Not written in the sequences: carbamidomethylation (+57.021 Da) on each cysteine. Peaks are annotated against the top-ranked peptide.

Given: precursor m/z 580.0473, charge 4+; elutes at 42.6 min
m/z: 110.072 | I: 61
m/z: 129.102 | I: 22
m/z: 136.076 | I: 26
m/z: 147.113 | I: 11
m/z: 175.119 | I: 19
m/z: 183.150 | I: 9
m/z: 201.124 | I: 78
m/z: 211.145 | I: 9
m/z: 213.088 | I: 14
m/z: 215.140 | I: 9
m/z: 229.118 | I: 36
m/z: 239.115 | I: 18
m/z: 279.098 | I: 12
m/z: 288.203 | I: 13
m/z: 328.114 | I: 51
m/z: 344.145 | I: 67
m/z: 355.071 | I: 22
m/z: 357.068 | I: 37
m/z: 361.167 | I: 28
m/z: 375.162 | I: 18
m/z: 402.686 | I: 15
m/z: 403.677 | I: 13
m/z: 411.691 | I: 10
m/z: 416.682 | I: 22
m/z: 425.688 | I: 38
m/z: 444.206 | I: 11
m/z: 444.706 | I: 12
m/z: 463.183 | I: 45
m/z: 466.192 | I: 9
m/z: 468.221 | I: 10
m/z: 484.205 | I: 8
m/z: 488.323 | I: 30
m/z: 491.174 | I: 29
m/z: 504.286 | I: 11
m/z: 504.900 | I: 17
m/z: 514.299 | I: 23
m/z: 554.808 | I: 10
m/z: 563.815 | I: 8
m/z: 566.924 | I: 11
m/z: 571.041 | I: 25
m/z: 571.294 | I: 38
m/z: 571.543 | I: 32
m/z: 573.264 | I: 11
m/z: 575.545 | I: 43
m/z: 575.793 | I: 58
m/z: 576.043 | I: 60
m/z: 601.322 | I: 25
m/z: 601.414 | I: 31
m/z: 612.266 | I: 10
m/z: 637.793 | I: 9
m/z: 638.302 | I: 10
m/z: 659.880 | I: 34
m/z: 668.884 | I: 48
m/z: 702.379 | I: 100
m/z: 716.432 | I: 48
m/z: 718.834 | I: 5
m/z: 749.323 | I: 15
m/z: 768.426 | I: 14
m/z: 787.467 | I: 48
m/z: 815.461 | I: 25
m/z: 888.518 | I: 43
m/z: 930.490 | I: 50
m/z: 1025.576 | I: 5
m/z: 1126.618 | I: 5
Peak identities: 175.119 (y1) | 288.203 (y2) | 488.323 (y4) | 716.432 (y6) | 787.467 (y7) | 888.518 (y8) | 1025.576 (y9) | 1126.618 (y10) | 563.815 (y10++) | 668.884 (y12++) | 484.205 (b4) | 612.266 (b5) | 749.323 (b6) | 375.162 (b6++) | 425.688 (b7++) | 504.286 (y9-H2O++) | 554.808 (y10-H2O++) | 659.880 (y12-H2O++) | 466.192 (b4-H2O) | 416.682 (b7-H2O++) | 637.793 (b11-H2O++) | 575.545 (precursor-H2O++++) | 575.793 (precursor-NH3++++) | 110.072 (immonium H) | 576.043 (precursor-NH3++++ isotope)
Assignment: [Gln->pyro-Glu]-QDKEQHTMPLTHTADITVLR
P(correct): 99%
Formula: C99H161N29O33S; Calculated monoisotopic mass: 2316.1532 Da; Mass error: +3.0 ppm; Bond coverage: 13 of 19; Protein match: Intraflagellar transport protein 140 homolog (IFT140, Q96RY7); Species: Homo sapiens

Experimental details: The sample was obtained from Homo sapiens. Proteins were digested with trypsin. Fragmentation was carried out by HCD.